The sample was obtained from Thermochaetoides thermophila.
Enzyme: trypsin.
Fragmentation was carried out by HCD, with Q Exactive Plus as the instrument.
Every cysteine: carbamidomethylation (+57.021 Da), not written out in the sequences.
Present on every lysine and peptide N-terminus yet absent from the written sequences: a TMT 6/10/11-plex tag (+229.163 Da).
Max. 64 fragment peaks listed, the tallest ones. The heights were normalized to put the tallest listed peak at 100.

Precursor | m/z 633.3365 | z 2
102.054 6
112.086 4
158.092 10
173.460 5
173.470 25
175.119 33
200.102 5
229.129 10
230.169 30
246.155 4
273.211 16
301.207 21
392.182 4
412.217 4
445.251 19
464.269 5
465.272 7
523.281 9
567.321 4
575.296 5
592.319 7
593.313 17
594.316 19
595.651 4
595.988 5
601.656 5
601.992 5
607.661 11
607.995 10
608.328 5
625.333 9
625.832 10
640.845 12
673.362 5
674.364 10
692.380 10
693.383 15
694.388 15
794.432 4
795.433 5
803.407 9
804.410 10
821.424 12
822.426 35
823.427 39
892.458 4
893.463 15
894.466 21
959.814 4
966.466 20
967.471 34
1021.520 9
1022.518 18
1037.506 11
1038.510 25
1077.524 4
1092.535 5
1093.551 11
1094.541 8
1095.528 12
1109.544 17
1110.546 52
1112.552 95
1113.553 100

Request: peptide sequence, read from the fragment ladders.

The precursor, m/z 633.3365 with charge state 2+, has neutral mass 1264.658 Da.

y series | from C-terminus | start H2O + H+ (19.018):
y1 175.119: +156.101 = R
y2 246.155: +71.036 = A
y4 445.251: +199.096 = a gap that fits A + Q (order open)
y6 673.362: +228.111 = a gap that fits D + L/I, or E + V, or M + P (order open)
Interval from the last y ion to the full peptide (MH+): 592.30 = an unread stretch

Reading from the N-terminal end, the b series starts at a proton (1.007):
b1 301.207: +300.200 = A with the terminal +229.16
b2 464.269: +163.062 = Y
b3 593.313: +129.044 = E
b4 692.380: +99.067 = V
b5 821.424: +129.044 = E
b6 892.458: +71.034 = A
Interval from the last b ion to the full peptide (MH+ less H2O): 355.20 = an unread stretch

The complement of y 246.155 lies 128.06 from b 892.458: Q

It matches AYEVEAQAR, which is 1264.661 Da by calculation.

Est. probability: 0.99
Assignments: 175.12 (y1), 230.17 (tag ion), 301.21 (b1), 445.25 (y4), 593.31 (b3), 273.21 (a1), 821.42 (b5), 158.09 (y1-NH3), 229.13 (y2-NH3), 692.38 (b4), 674.36 (b4-H2O), 803.41 (b5-H2O), 102.05 (immonium E), 464.27 (b2), 673.36 (y6), 575.30 (b3-H2O), 892.46 (b6), 112.09 (immonium R-NH3), 246.16 (y2)